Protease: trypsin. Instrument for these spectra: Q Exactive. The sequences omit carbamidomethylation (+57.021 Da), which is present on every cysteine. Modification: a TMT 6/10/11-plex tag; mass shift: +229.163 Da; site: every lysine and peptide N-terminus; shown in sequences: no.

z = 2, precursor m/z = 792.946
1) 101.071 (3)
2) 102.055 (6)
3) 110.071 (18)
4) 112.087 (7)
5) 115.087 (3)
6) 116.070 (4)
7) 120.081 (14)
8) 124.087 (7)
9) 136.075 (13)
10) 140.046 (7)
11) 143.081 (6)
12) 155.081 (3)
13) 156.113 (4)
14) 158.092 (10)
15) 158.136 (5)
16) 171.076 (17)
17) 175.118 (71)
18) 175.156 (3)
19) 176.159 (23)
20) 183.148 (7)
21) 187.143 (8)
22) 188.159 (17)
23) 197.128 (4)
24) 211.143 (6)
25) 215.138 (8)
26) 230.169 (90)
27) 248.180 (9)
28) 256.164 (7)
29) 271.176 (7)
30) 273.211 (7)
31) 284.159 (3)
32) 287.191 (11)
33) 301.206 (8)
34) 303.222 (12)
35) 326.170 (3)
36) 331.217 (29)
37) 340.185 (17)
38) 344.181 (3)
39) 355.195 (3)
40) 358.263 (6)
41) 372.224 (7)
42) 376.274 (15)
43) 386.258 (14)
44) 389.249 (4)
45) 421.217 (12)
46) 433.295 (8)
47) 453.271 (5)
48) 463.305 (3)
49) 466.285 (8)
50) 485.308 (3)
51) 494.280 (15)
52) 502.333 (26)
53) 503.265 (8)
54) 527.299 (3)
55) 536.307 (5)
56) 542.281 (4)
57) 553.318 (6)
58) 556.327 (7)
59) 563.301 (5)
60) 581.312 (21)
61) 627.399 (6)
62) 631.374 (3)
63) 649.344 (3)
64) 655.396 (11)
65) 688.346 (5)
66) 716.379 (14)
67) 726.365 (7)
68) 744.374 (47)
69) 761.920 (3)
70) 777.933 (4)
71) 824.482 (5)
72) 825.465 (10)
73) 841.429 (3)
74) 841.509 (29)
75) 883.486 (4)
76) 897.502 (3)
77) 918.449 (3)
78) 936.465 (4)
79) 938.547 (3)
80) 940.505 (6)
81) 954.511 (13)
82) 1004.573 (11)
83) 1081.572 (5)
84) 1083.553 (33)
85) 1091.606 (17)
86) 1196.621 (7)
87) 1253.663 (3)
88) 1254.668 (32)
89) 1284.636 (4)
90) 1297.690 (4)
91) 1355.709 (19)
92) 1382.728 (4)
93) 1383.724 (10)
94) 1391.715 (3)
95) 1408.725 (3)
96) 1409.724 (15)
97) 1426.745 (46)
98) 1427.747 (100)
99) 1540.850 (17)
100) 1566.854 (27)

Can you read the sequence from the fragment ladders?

The neutral mass is 1583.877 Da for the 2+ precursor at m/z 792.946.

With water plus a proton (19.018) as the starting point, the y ladder from the C-terminus reads:
y1 175.118: +156.100 = R
y3 389.249: +214.131 = a gap consistent with L/I + T
y4 502.333: +113.084 = L/I
y5 631.374: +129.041 = E
y7 841.509: +210.135 = a gap consistent with L/I + P
y8 1004.573: +163.064 = Y
y9 1091.606: +87.033 = S
y10 1254.668: +163.062 = Y
Last y -> MH+ (whole peptide): 330.22 = T with the terminal +229.16

Beginning at a proton (1.007), read the b ions from the N-terminus:
b1 331.217: +330.210 = T with the terminal +229.16
b2 494.280: +163.063 = Y
b3 581.312: +87.032 = S
b4 744.374: +163.062 = Y
b5 841.429: +97.055 = P
b6 954.511: +113.082 = L/I
b7 1083.553: +129.042 = E
b9 1297.690: +214.137 = a gap consistent with L/I + T
The whole peptide (MH+ - H2O) lies 269.18 above the last b ion, matching a gap consistent with L/I + R

Given the precursor mass, the b ion at 1297.690 and the y ion at 389.249 break bonds that are 101.05 apart: T
Given the precursor mass, the b ion at 1297.690 and the y ion at 175.118 break bonds that are 113.08 apart: L/I

The sequence assigned to this spectrum is TYSYPLEITLR, and its computed mass is 1583.876 Da. The mass differences alone cannot distinguish L from I.

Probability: 99%
Fragment assignments: 230.169 (cleaved tag), 175.118 (y(1)), 744.374 (b(4)), 1083.553 (b(7)), 1254.668 (y(10)), 331.217 (b(1)), 841.509 (y(7)), 502.333 (y(4)), 581.312 (b(3)), 1091.606 (y(9)), 340.185 (int(PLE)), 494.280 (b(2)), 716.379 (a(4)), 136.075 (immonium Y), 954.511 (b(6)), 303.222 (a(1)), 1004.573 (y(8)), 158.092 (y(1)-NH3), 466.285 (a(2)), 112.087 (immonium R-NH3), 271.176 (y(2)-NH3), 372.224 (y(3)-NH3), 726.365 (b(4)-H2O), 102.055 (immonium E), 553.318 (a(3)), 563.301 (b(3)-H2O), 453.271 (int(PLEI)), 824.482 (y(7)-NH3), 1297.690 (b(9)), 389.249 (y(3)), 841.429 (b(5)), 344.181 (int(EIT)), 485.308 (y(4)-NH3), 326.170 (int(EIT-H2O)), 631.374 (y(5))